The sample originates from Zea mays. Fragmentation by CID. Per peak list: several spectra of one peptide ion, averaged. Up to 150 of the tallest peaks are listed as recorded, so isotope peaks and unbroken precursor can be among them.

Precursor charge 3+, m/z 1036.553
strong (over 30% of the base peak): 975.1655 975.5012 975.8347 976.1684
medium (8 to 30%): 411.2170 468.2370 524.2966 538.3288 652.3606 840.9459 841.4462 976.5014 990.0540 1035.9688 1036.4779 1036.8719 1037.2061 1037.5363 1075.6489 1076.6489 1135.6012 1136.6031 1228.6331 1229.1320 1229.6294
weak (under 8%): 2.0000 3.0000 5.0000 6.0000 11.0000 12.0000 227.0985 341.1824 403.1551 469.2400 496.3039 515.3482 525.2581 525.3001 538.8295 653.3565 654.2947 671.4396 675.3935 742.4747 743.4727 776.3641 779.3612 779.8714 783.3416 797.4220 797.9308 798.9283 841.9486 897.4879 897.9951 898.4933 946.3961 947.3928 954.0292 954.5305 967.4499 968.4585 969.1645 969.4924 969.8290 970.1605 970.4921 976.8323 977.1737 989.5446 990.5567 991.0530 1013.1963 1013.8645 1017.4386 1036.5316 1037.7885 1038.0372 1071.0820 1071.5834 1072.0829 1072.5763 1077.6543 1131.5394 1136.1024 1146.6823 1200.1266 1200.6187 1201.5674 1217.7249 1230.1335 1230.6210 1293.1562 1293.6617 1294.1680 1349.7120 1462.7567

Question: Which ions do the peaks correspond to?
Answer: 975.5012 is y29³⁺+i, 975.8347 is y29³⁺+2i, 975.1655 is y29³⁺, 976.1684 is y29³⁺+3i, 1229.6294 is y25²⁺+2i, 468.2370 is internal-PEIQ, 1036.8719 is precursor³⁺+i, 1075.6489 is y11, 1229.1320 is y25²⁺+i, 524.2966 is b5, 990.0540 is y21²⁺+i, 411.2170 is b4, 652.3606 is b6, 840.9459 is y18²⁺, 1228.6331 is y25²⁺, 1135.6012 is y23²⁺, 1037.2061 is precursor³⁺+2i, 1076.6489 is y11+i, 538.3288 is y11²⁺, 841.4462 is y18²⁺+i, 1037.5363 is precursor³⁺+3i, 1136.6031 is y23²⁺+2i, 1136.1024 is y23²⁺+i, 1071.5834 is y22²⁺+i, 1072.0829 is y22²⁺+2i, 1036.5316 is precursor³⁺, 742.4747 is y8, 496.3039 is a5, 954.5305 is y20²⁺+i, 227.0985 is internal-PE, 897.9951 is y19²⁺+i, 897.4879 is y19²⁺, 989.5446 is y21²⁺, 1071.0820 is y22²⁺, 469.2400 is internal-PEIQ+i, 653.3565 is b6+i, 797.4220 is y17²⁺, 654.2947 is internal-PEIQGE, 525.3001 is b5+i, 954.0292 is y20²⁺, 515.3482 is y5, 1200.1266 is y24²⁺, 1146.6823 is y12, 538.8295 is y11²⁺+i, 1230.1335 is y25²⁺+3i, 990.5567 is y21²⁺+2i, 671.4396 is y7, 967.4499 is b9, 898.4933 is y19²⁺+2i, 743.4727 is y8+i, 797.9308 is y17²⁺+i, 1201.5674 is b11, 1077.6543 is y11+2i, 968.4585 is b9+i, 1217.7249 is y13, 525.2581 is internal-PEIQG, 991.0530 is y21²⁺+3i, 1200.6187 is y24²⁺+i, 841.9486 is y18²⁺+2i, 1072.5763 is y22²⁺+3i

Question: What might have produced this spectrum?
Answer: {"ALPEIQGEEYALLSGTSMAAPHVAGVAALIK": 0.99}